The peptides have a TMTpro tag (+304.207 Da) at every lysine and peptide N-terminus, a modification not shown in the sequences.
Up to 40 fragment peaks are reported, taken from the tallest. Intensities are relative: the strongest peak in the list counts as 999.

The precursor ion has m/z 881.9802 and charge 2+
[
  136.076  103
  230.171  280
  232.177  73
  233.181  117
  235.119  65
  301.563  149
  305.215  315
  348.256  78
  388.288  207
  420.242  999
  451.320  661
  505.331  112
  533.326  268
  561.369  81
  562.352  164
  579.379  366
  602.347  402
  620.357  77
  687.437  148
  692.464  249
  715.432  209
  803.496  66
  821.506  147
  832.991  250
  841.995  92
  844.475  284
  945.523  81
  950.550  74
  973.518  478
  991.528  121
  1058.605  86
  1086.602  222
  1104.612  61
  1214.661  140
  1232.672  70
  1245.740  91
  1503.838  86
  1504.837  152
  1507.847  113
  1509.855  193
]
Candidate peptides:
#1 DLS(ph)LEEIQK (confidence 99%)
Chemical formula: C62[13C]14H130N13[15N]4O27P; Cleavages seen: 7 of 8; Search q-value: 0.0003
Identified fragments: 305.215 [tag ion], 420.242 [b(1)], 451.320 [y(1)], 505.331 [a(2)], 533.326 [b(2)], 561.369 [y(2)-H2O], 562.352 [y(2)-NH3], 579.379 [y(2)], 602.347 [b(3)-H3PO4], 692.464 [y(3)], 715.432 [b(4)-H3PO4], 803.496 [y(4)-H2O], 821.506 [y(4)], 832.991 [parent-H3PO4(2+)], 844.475 [b(5)-H3PO4], 950.550 [y(5)], 973.518 [b(6)-H3PO4], 1086.602 [b(7)-H3PO4], 1214.661 [b(8)-H3PO4], 1245.740 [y(8)-H3PO4]

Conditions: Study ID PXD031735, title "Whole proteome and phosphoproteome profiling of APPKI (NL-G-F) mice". Taxonomy: Mus musculus. Recorded for this sample: material: brain. Cleavage enzyme: trypsin. Spectra were recorded on Q Exactive HF using HCD fragmentation.